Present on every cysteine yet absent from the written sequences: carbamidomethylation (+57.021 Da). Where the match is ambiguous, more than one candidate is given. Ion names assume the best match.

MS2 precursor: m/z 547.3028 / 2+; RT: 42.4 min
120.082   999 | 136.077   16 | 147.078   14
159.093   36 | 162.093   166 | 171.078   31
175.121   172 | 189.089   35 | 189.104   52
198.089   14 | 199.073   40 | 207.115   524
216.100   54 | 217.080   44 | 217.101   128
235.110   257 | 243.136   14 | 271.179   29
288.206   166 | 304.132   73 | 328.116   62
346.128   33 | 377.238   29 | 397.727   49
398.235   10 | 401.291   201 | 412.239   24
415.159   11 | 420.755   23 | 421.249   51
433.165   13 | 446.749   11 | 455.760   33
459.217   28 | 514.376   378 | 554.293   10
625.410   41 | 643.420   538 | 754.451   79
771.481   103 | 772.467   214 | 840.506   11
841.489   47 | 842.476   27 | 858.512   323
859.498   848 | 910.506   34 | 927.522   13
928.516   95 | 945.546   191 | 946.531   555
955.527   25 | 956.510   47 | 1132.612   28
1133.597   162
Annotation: 120.082: immonium F, 859.498: y7, 946.531: y8, 643.420: y5, 207.115: a2, 514.376: y4, 235.110: b2, 772.467: y6, 401.291: y3, 175.121: y1, 288.206: y2, 217.101: b2-18, 928.516: y8-18, 754.451: y6-18, 304.132: b3-18, 328.116: int(SQ[Deamidated]E-18), 421.249: y7-18(2+), 841.489: y7-18, 625.410: y5-18, 346.128: int(SQ[Deamidated]E), 271.179: y2-17, 459.217: int(SQ[Deamidated]EL), 842.476: y7-17, 243.136: int(EL)
ID: FSSQ[Deamidated]ELILR
Confidence: 90%
Other candidates: FSSQELILR isolated at M+1 (prob. 5%)
Deamidation and a 13C precursor both add about 1 Da.
Modifications: deamidation on Q4
Precursor mass error: +8.7 ppm
Backbone bonds with an ion: 8 of 8
Source protein: Protein-glutamine gamma-glutamyltransferase E (TGM3, Q08188)
Species: Homo sapiens
Precursor neutral mass: 1092.591 Da

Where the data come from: The origin of the sample is Homo sapiens. The protein sample was treated with trypsin for digestion. The experiment used HCD for fragmentation.